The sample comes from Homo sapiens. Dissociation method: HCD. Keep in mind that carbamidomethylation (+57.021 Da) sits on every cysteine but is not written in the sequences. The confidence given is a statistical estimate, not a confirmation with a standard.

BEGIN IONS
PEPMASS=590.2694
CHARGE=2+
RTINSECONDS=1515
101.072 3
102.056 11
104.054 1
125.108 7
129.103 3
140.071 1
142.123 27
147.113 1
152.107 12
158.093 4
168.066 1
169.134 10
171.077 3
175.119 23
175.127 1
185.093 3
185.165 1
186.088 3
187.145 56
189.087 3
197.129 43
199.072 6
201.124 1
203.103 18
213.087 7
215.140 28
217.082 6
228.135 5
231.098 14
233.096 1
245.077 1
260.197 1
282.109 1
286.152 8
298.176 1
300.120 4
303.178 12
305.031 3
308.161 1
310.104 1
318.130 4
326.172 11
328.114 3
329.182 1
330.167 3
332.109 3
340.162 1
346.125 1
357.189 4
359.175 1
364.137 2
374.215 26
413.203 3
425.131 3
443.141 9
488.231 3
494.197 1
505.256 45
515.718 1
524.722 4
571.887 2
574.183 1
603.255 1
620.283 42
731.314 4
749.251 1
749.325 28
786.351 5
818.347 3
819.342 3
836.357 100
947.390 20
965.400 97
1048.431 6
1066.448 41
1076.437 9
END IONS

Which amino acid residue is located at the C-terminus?
Arginine, symbol R.

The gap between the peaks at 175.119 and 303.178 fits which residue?
Delta = 128.059; match: glutamine (Q) (residue mass 128.059).

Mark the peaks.
y1 at 175.119 | y2 at 303.178 | y3 at 374.215 | y4 at 505.256 | y5 at 620.283 | y6 at 749.325 | y7 at 836.357 | y8 at 965.400 | y9 at 1066.448 | b2 at 215.140 | y1-NH3 at 158.093 | y2-NH3 at 286.152 | y3-NH3 at 357.189 | y4-NH3 at 488.231 | y5-NH3 at 603.255 | y6-H2O at 731.314 | y7-H2O at 818.347 | y8-H2O at 947.390 | y9-H2O at 1048.431 | y9-H2O++ at 524.722 | b2-H2O at 197.129 | b3-H2O at 326.172 | b4-H2O at 413.203 | a2 at 187.145 | int. ES-CO at 189.087 | int. ES-H2O at 199.072 | int. TE-CO at 203.103 | int. TE-H2O at 213.087 | int. ES at 217.082 | int. TE at 231.098 | int. ED at 245.077 | int. TES-H2O at 300.120 | int. TES at 318.130 | int. ESE-H2O at 328.114 | int. SED at 332.109 | int. ESE at 346.125 | Q immonium at 101.072 | E immonium at 102.056 | M immonium at 104.054

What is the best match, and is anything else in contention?
LTESEDMAQR
P(correct): 0.99

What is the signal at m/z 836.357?
m/z 836.357 is identified as y7, representing the last 7 residues (SEDMAQR), charge 1+.

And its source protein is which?
Dynamin-1-like protein (DNM1L, O00429), residues 700 to 709.